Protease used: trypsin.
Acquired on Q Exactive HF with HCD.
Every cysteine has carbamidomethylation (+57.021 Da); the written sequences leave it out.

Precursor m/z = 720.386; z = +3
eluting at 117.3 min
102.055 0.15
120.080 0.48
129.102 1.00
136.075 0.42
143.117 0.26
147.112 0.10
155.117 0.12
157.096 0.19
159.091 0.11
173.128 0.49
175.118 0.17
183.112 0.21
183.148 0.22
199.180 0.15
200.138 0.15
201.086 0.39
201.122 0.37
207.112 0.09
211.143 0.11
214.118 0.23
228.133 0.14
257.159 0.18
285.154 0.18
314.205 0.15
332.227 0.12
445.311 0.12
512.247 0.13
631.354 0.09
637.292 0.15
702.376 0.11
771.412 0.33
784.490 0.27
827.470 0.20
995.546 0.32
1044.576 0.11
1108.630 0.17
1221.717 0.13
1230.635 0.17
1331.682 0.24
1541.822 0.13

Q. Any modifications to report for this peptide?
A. The answer is no.

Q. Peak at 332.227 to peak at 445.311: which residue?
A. Gap of 113.084 observed, consistent with residue mass 113.084 for leucine or isoleucine (L/I).

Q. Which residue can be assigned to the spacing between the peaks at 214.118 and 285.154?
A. They sit 71.036 apart, and that matches alanine (A) (residue mass 71.037).

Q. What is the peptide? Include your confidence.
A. GVGAVFSPITGEMEPIEIGKK - very high, 99%

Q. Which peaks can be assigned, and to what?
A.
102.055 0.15 E immonium
120.080 0.48 F immonium
129.102 1.00 a2
136.075 0.42 n/a
143.117 0.26 n/a
147.112 0.10 y1
155.117 0.12 n/a
157.096 0.19 b2
159.091 0.11 n/a
173.128 0.49 n/a
175.118 0.17 n/a
183.112 0.21 n/a
183.148 0.22 int PI-CO
199.180 0.15 n/a
200.138 0.15 n/a
201.086 0.39 n/a
201.122 0.37 n/a
207.112 0.09 n/a
211.143 0.11 int PI
214.118 0.23 b3
228.133 0.14 int VGA
257.159 0.18 a4
285.154 0.18 b4
314.205 0.15 n/a
332.227 0.12 y3
445.311 0.12 y4
512.247 0.13 n/a
631.354 0.09 n/a
637.292 0.15 n/a
702.376 0.11 n/a
771.412 0.33 y14++
784.490 0.27 y7
827.470 0.20 n/a
995.546 0.32 n/a
1044.576 0.11 y9
1108.630 0.17 n/a
1221.717 0.13 n/a
1230.635 0.17 y11
1331.682 0.24 y12
1541.822 0.13 y14

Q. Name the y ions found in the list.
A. y1, y3, y4, y7, y9, y11, y12 and y14.

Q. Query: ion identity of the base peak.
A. Identity of m/z 129.102: a2 - the first 2 residues (GV), charge 1+, minus CO.

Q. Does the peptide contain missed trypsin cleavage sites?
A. 1 altogether: after K20.

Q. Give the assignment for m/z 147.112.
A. m/z 147.112 is identified as y1, representing the last residue (K), charge 1+.